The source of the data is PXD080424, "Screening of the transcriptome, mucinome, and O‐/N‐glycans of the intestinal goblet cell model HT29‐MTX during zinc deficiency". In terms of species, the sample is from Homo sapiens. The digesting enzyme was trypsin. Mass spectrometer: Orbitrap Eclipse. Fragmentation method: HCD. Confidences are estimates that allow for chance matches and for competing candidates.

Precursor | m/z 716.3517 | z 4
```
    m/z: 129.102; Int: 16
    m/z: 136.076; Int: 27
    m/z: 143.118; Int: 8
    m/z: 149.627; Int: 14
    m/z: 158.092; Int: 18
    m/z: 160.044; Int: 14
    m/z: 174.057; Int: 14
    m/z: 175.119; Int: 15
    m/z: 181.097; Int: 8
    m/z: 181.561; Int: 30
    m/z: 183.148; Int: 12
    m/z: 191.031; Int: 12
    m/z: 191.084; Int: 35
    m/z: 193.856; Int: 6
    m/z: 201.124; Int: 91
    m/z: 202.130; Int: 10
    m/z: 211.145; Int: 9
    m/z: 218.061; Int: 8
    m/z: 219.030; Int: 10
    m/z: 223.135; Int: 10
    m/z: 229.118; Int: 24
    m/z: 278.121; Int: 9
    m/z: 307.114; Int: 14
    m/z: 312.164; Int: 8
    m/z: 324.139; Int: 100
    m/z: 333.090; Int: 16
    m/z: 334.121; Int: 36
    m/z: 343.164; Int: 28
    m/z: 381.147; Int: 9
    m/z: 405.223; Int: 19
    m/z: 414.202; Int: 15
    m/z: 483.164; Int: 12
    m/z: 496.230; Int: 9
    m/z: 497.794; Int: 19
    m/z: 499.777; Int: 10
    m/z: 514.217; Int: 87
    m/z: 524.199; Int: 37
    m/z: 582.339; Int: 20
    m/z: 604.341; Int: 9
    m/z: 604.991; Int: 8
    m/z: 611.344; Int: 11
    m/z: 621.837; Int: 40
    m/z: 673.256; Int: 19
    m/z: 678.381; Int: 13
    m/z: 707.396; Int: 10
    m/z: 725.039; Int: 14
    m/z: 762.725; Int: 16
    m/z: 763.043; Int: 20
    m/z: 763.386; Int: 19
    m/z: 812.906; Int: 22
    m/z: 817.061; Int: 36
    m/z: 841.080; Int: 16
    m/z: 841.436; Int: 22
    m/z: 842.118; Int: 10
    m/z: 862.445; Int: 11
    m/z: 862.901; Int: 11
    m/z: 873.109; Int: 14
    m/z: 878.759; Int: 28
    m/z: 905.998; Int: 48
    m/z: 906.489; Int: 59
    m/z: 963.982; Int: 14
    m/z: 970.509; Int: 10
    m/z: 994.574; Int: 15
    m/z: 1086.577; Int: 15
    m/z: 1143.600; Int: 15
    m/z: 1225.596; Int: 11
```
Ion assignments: y1 175.119 | y3^2 223.135 | y8^2 499.777 | y10^2 621.837 | y11^2 678.381 | y15^2 905.998 | y15^3 604.341 | y16^2 970.509 | y19^3 762.725 | y20^3 817.061 | y22^3 878.759 | b2 229.118 | b3 343.164 | b4 414.202 | y1-NH3 158.092 | a2 201.124 | imm Y 136.076
Top hit: DINAYNCEEPTEKLPFPIIDDRNR - highly likely, 90%
Error: +4.3 ppm; Matched intensity: 32%; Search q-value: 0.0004; From protein: Peroxiredoxin-6 (PRDX6, P30041); Location: 85-108; Species: Homo sapiens; Measured neutral mass: 2861.378 Da; Residues the ladder does not order: D1-I2, N6-E8, P10-K13, P15-F16, P17-D21, R22-N23